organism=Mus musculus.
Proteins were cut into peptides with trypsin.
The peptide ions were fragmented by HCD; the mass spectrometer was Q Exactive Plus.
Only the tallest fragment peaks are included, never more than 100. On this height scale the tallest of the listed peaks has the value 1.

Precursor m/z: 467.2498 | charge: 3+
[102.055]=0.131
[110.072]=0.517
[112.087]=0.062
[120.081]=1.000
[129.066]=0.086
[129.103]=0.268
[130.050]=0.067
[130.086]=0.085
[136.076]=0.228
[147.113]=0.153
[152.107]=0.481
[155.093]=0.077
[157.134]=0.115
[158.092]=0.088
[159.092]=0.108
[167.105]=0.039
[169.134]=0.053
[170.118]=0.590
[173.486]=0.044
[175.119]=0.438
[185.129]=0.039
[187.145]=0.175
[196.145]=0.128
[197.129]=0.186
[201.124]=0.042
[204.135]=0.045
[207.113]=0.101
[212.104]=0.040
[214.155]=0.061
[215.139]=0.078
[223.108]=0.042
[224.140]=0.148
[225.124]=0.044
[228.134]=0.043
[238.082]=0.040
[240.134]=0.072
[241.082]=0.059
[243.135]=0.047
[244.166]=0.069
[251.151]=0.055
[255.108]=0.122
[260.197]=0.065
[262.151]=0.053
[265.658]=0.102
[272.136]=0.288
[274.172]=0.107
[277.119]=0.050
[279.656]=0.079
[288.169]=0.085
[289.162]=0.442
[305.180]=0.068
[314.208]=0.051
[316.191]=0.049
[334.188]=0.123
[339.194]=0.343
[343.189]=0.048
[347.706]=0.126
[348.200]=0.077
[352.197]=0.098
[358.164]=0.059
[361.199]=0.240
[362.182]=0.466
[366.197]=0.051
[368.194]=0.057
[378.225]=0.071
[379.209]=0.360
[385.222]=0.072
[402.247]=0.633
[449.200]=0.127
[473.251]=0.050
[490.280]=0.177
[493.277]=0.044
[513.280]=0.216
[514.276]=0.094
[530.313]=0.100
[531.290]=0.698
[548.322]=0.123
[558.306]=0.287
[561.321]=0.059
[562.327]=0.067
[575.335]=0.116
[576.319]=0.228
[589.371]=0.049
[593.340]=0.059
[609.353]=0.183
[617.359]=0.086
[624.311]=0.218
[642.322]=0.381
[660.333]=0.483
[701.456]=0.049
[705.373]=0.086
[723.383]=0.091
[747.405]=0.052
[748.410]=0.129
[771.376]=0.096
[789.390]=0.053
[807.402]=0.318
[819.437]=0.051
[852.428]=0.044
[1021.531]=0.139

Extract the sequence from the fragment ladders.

Precursor record: m/z 467.2498 | charge 3+ | neutral mass 1398.728 Da.

y ladder (C-terminus first), start = water + proton (19.018):
y1 175.119: +156.101 = R
y2 289.162: +114.043 = N
y3 402.247: +113.085 = L/I
y4 531.290: +129.043 = E
y5 660.333: +129.043 = E
y6 807.402: +147.069 = F
y? 1021.531: +214.129 = a gap, perhaps L/I + T
From: last y ion; to: whole peptide (MH+); difference: 378.20 = a stretch that the mass alone does not identify

b ladder as read from the N-terminus, with a proton (1.007) as the base:
b? 379.209: +378.202 = a stretch that the mass alone does not identify
b? 593.340: +214.131 = a gap, perhaps L/I + T

What the steps support is [gap 378.202][gap 214.131]FEELNR; they leave the rest open. L = Leu or Ile.

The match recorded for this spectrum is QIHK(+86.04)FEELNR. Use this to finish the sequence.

378.202 = QIH (calculated 378.202)
214.131 = K(+86.04) (calculated 214.132)
Calculated mass 1398.726 Da; observed 1398.728 Da.

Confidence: 90%
Explained peaks: imm(E) (102.06) | imm(H) (110.07) | imm(R-NH3) (112.09) | imm(F) (120.08) | y1-NH3 (158.09) | y1 (175.12) | a2 (214.16) | internal-EL-CO (215.14) | b2-H2O (224.14) | b2-NH3 (225.12) | internal-LN (228.13) | internal-EL (243.14) | internal-IH (251.15) | y2-NH3 (272.14) | internal-FE (277.12) | b4-H2O++ (288.17) | y2 (289.16) | internal-HK(+86.04) (352.20) | b3-H2O (361.20) | b3-NH3 (362.18) | b3 (379.21) | y3-NH3 (385.22) | y3 (402.25) | y4-H2O (513.28) | y4 (531.29) | b4-H2O (575.34) | b4-NH3 (576.32) | b4 (593.34) | y5-H2O (642.32) | y5 (660.33) | b5-NH3 (723.38) | y6-H2O (789.39) | y6 (807.40) | b6-NH3 (852.43) | y7 (1021.53)